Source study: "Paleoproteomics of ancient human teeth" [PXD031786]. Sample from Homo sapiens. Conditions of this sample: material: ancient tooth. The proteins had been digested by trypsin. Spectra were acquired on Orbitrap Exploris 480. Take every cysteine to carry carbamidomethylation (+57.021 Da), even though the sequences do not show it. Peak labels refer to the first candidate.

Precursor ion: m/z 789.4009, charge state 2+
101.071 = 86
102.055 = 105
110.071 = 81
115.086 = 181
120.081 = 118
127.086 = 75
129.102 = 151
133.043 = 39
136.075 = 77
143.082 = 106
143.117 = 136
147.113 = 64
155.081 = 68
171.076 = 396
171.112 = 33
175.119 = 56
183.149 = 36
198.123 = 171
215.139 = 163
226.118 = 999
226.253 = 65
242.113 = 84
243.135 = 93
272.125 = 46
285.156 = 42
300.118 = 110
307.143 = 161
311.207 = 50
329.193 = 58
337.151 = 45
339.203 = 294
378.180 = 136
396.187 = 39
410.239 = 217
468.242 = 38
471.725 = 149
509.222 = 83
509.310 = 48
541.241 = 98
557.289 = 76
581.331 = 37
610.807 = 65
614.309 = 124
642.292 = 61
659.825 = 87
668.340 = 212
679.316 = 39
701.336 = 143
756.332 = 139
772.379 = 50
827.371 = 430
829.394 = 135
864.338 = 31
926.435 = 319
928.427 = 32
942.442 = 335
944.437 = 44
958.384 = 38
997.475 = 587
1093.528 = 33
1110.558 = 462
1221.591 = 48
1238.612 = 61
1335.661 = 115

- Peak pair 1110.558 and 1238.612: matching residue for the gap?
  Observed difference: 128.054. Matching residue: glutamine (Q). Residue mass: 128.059.

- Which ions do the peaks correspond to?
  147.113 = y1 +K; 307.143 = y2 +C; 378.180 = y3 +A; 541.241 = y4 +Y; 642.292 = y5 +T; 756.332 = y6 +N; 827.371 = y7 +A; 926.435 = y8 +V; 997.475 = y9 +A; 1110.558 = y10 +I; 1238.612 = y11 +Q; 1335.661 = y12 +P; 668.340 = y12++; 243.135 = b2 +LE; 468.242 = b4 +PQ; 581.331 = b5 +I; 129.102 = y1-H2O; 1093.528 = y10-NH3; 1221.591 = y11-NH3; 610.807 = y11-H2O++; 659.825 = y12-NH3++; 215.139 = a2; 143.117 = AV-CO internal; 171.112 = AV internal; 198.123 = PQ-CO internal; 226.118 = PQ internal; 285.156 = VAN internal; 339.203 = PQI internal; 410.239 = PQIA internal; 509.310 = PQIAV internal; 101.071 = immonium Q; 102.055 = immonium E; 133.043 = immonium C(cam); 136.075 = immonium Y

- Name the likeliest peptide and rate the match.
  LEPQIAVANTYACK
Estimated confidence: 0.99
Next best: n/a

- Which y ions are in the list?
  y1, y2, y3, y4, y5, y6, y7, y8, y9, y10, y11 and y12.

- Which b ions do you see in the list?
  b2, b4 and b5.

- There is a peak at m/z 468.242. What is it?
  m/z 468.242 is assigned as b4, that is, the first 4 residues (LEPQ), charge 1+.